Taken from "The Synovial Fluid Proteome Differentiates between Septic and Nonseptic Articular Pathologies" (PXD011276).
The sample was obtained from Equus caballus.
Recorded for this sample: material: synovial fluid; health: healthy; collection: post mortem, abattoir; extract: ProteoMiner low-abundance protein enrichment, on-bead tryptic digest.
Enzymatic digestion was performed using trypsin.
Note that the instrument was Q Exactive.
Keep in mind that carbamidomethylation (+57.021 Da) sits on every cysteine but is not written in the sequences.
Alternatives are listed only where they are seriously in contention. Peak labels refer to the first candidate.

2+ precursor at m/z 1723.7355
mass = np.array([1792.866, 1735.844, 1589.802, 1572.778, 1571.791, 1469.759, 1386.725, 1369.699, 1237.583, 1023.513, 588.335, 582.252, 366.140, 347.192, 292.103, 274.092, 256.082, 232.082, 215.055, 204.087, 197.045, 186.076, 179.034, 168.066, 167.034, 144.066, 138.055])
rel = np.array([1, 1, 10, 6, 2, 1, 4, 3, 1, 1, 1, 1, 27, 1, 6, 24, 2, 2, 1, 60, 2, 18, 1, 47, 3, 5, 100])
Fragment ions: none
Putative IDs: no peptide assigned
Precursor neutral mass: 3445.456 Da